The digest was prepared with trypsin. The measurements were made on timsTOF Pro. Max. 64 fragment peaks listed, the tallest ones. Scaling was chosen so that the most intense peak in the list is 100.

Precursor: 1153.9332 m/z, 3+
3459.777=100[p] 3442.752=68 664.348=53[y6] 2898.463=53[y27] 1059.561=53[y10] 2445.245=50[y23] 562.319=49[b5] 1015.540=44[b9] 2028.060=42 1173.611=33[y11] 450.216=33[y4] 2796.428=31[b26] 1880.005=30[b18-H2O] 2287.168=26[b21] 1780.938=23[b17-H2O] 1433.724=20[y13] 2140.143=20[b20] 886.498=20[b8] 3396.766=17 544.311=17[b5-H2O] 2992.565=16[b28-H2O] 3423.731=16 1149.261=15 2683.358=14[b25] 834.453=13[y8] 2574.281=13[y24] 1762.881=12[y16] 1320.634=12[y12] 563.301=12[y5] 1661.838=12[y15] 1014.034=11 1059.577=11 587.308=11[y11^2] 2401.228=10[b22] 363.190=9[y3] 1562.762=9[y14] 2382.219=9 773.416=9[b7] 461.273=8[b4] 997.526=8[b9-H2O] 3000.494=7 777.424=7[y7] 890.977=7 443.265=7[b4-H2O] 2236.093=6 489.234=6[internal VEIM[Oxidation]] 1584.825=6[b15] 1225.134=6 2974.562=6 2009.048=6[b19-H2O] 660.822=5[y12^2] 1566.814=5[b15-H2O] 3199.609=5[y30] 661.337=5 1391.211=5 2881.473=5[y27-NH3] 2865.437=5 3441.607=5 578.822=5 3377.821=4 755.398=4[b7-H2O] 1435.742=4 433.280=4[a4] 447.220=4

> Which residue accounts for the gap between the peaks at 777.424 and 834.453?
The step is 57.029; glycine (G) has residue mass 57.021 and matches it.

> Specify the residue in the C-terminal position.
Lysine (K)

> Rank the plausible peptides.
IFSLTPNLEPLSQSGITVEIM[Oxidation]NPQGITISSEK (almost certain, 99%)

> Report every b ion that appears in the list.
b4, b5, b7, b8, b9, b15, b20, b21, b22, b25 and b26.

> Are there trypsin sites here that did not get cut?
No missed sites.